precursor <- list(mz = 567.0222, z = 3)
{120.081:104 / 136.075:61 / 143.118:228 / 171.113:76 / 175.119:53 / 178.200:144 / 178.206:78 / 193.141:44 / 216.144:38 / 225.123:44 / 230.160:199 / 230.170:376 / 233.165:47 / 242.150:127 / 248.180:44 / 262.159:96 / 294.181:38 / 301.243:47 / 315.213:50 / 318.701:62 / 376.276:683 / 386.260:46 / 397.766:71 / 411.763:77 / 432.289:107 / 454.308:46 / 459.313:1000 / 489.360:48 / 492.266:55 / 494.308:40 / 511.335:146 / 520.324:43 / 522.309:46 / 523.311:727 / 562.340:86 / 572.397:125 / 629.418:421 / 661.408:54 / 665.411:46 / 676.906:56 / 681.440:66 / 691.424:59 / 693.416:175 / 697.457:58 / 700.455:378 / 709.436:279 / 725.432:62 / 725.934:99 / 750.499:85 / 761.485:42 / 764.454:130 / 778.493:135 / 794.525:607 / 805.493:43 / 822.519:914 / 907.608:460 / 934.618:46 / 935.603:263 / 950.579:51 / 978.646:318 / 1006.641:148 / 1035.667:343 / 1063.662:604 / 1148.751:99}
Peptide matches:
- LQLRPTLIAGIM[Oxidation]K[TMT6plex] | 0.99
PTMs: oxidation on M12 and a TMT 6/10/11-plex tag on K13 | Precursor mass error: +1.1 ppm | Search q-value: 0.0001
Matched peaks: 459.313: y2-CH4SO+, 822.519: b7+, 523.311: y2+, 376.276: y1+, 794.525: a7+, 1063.662: b10+, 907.608: a8+, 629.418: y4-CH4SO+, 700.455: y5-CH4SO+, 230.170: tag ion, 1035.667: a10+, 978.646: a9+, 709.436: b6+, 935.603: b8+, 143.118: int(GI-CO), 230.160: y2-CH4SO++, 693.416: y4+, 1006.641: b9+, 511.335: b4+, 764.454: y5+, 242.150: b2+, 572.397: y3-CH4SO+, 262.159: y2++, 411.763: b7++, 171.113: int(GI), 681.440: a6+, 318.701: y3++, 691.424: b6-H2O+, 225.123: b2-NH3+, 805.493: b7-NH3+, 494.308: b4-NH3+

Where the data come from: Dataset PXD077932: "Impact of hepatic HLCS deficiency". Species sampled: Mus musculus. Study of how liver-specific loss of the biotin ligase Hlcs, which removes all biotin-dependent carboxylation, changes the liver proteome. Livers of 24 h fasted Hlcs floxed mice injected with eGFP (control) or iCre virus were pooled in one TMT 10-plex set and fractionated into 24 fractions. Conditions of this sample: run type: fraction series; material: liver; genotype: Hlcs floxed; time: 24 h fasted; tmt mix: eGFP-injected control and iCre-injected Hlcs liver knockout; fraction: 9. Protease for the digest: trypsin. Recorded with HCD fragmentation (instrument: Orbitrap Fusion Lumos).